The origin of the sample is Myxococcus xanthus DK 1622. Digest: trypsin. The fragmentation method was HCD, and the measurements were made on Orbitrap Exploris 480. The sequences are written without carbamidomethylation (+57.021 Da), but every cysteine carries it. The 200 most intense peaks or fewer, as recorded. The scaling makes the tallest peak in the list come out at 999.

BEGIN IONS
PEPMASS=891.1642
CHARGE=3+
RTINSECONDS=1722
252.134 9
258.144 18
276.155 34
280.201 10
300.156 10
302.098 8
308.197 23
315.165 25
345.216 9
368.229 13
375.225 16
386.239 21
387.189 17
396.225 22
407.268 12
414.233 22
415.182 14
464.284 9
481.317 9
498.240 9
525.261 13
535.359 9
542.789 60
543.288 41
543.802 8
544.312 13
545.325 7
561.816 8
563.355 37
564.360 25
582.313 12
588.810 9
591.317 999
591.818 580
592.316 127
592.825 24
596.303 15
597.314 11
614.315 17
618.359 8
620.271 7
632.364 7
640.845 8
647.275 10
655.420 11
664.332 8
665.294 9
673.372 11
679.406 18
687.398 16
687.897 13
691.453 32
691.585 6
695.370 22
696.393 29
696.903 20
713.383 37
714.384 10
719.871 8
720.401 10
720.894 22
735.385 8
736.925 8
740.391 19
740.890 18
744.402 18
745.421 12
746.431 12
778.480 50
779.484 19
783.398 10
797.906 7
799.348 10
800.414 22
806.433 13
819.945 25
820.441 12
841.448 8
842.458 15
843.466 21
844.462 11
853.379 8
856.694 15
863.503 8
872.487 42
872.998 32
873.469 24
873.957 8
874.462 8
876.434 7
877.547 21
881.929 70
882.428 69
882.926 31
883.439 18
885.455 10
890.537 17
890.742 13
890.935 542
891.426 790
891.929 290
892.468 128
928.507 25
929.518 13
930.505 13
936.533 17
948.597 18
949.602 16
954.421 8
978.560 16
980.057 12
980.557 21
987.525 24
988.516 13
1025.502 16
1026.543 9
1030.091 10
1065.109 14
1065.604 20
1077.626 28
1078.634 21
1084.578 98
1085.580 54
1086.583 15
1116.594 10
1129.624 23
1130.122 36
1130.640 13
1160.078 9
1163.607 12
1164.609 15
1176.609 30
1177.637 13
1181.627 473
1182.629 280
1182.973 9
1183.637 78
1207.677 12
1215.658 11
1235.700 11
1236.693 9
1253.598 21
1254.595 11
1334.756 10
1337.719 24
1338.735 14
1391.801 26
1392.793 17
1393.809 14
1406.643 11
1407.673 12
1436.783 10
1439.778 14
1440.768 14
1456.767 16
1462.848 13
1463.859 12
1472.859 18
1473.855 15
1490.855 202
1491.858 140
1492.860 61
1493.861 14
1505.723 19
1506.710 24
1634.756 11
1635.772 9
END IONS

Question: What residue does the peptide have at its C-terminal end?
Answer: It is arginine (R).

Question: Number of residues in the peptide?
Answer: It contains 28 residues.

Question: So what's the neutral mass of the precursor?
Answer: Take the m/z, subtract 1.00728, multiply what remains by 3, and you get 2670.471 Da.

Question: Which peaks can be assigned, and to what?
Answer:
y_5	544.31
y_6	673.37
y_7	744.40
y_8	843.47
y_9	930.51
y_10	987.53
y_11	1084.58
y_11 2+	542.79
y_12	1181.63
y_12 2+	591.32
y_13 2+	640.85
y_14	1337.72
y_15	1436.78
y_18 2+	872.49
y_19 2+	936.53
y_20 2+	980.06
y_22 2+	1065.11
y_23 2+	1129.62
y_25 2+	1207.68
b_3	258.14
b_4	315.17
b_5	414.23
b_7	614.32
b_8	713.38
b_9	800.41
b_10	928.51
b_12 2+	561.82
b_13	1235.70
b_13 2+	618.36
b_14	1334.76
b_15	1391.80
b_15 2+	696.39
b_16	1490.86
y_12-H2O	1163.61
y_12-NH3	1164.61
y_12-H2O 2+	582.31
b_5-H2O	396.23
b_6-H2O	525.26
b_7-H2O	596.30
b_8-H2O	695.37
b_15-H2O 2+	687.40
b_16-H2O	1472.86
b_16-H2O 2+	736.93
a_5	386.24
int PPG	252.13
int VEA	300.16
int PPI	308.20
int EAVS	387.19
int PPIV	407.27
int PPIVG	464.28
int PPIVGV	563.36
y_11 2+ isotope	543.29
int PPIVGV isotope	564.36
y_12 2+ isotope	591.82
y_12 2+ 2nd isotope	592.32
b_15-H2O 2+ isotope	687.90
b_8 isotope	714.38
y_8 isotope	844.46
b_10 isotope	929.52
y_20 2+ isotope	980.56
y_22 2+ isotope	1065.60
y_11 isotope	1085.58
y_11 2nd isotope	1086.58
y_23 2+ isotope	1130.12
y_12 isotope	1182.63
y_12 2nd isotope	1183.64
b_13 isotope	1236.69
b_15 isotope	1392.79
b_16-H2O isotope	1473.86
b_16 isotope	1491.86
b_16 2nd isotope	1492.86
b_16 3rd isotope	1493.86

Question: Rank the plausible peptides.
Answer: GSIGVEAVSKPPIVGVPPGSVAEQAGLR
Estimated confidence: 0.99

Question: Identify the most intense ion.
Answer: The peak at m/z 591.317 comes from y_12 2+, that is, the last 12 residues (PPGSVAEQAGLR), charge 2+.